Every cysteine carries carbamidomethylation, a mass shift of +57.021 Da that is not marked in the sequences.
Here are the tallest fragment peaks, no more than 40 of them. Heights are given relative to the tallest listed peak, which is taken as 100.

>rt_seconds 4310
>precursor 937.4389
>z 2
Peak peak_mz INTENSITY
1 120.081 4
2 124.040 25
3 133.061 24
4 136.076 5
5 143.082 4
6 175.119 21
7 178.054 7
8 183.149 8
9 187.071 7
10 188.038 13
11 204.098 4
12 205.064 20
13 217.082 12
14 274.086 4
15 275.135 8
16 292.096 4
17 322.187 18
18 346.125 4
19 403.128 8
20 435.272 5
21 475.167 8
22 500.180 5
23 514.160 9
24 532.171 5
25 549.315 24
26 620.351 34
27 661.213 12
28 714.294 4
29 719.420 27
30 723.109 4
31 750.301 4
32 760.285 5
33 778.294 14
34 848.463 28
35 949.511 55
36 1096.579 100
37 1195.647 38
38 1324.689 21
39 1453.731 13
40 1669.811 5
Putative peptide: GM(ox)SEEEVFTEVANLFR (0.99)
Mods: oxidation on M2 | Chemical formula: C81H124N20O29S | Calculated monoisotopic mass: 1872.8564 Da | Mass error: +3.7 ppm | Share of listed intensity explained: 80% | Source protein: Paired amphipathic helix protein Sin3b (SIN3B, O75182) | Residues: 207-222 | Taxon: Homo sapiens | Observed mass: 1872.863 Da | Stretches of unproven order: G1-M2
Fragment annotation: y9+ = 1096.579, y8+ = 949.511, y10+ = 1195.647, y5+ = 620.351, y7+ = 848.463, y6+ = 719.420, y4+ = 549.315, y1+ = 175.119, y11+ = 1324.689, b2+ = 205.064, y2+ = 322.187, b7+ = 778.294, y12+ = 1453.731, b6-H2O+ = 661.213, SE internal = 217.082, b4-H2O+ = 403.128, SEEE internal = 475.167, y3+ = 435.272, b7-H2O+ = 760.285, b5-H2O+ = 532.171, y14+ = 1669.811, b3+ = 292.096, imm F = 120.081, b7-CH4SO+ = 714.294, b3-H2O+ = 274.086, SEE internal = 346.125, a7+ = 750.301

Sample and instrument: Species of origin: Homo sapiens. Recorded for this sample: strain: U2OS; material: cells; method: Q Exactive HF; fraction: F2. Enzymatic digestion was performed using trypsin. Fragmentation by HCD.